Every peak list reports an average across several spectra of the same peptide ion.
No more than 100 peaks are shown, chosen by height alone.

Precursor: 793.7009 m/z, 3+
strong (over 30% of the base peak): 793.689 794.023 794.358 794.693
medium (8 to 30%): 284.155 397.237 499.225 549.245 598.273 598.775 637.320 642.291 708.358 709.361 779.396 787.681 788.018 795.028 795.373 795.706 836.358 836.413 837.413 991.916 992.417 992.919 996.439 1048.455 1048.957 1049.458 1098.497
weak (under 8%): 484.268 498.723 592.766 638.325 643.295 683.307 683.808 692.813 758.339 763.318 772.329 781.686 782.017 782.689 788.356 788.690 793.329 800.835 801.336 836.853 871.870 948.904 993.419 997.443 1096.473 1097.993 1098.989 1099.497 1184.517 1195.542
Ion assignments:
284.155	b3
397.237	b4
484.268	b5
498.723	y9²⁺
549.245	y10²⁺
592.766	y11²⁺
598.273	b12²⁺
598.775	b12²⁺ isotope
637.320	y5
638.325	y5 isotope
642.291	y12²⁺
683.307	b14-H2O²⁺
683.808	b14-H2O²⁺ isotope
708.358	y6
709.361	y6 isotope
763.318	b15-H2O²⁺
772.329	b15²⁺
779.396	y7
787.681	precursor-H2O³⁺
788.018	precursor-H2O³⁺ isotope
788.356	precursor-H2O³⁺ 2nd isotope
788.690	precursor-H2O³⁺ 3rd isotope
793.689	precursor³⁺
794.023	precursor³⁺ isotope
794.358	precursor³⁺ 2nd isotope
794.693	precursor³⁺ 3rd isotope
800.835	b16²⁺
801.336	b16²⁺ isotope
836.358	b17²⁺
836.413	y8
836.853	b17²⁺ isotope
837.413	y8 isotope
871.870	b18²⁺
991.916	y19²⁺
992.417	y19²⁺ isotope
992.919	y19²⁺ 2nd isotope
993.419	y19²⁺ 3rd isotope
996.439	y9
997.443	y9 isotope
1048.455	y20²⁺
1048.957	y20²⁺ isotope
1049.458	y20²⁺ 2nd isotope
1096.473	b11
1097.993	y21²⁺
1098.497	y21²⁺ isotope
1098.989	y21²⁺ 2nd isotope
1099.497	y21²⁺ 3rd isotope
1184.517	y11
1195.542	b12
Best match: SPVLSSSDHGEVSTC(+57.02)GAASDFLR
Confidence: 99%
Chemical formula: C98H155N29O38S | Calculated mass: 2378.0809 Da | Matched intensity: 89% | Cleavages seen: 12 of 22 | Order not shown by the fragments: S1-P2, S6-E11, S19-R23

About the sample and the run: In terms of species, the sample is from Zea mays. Fragment ions were generated by CID.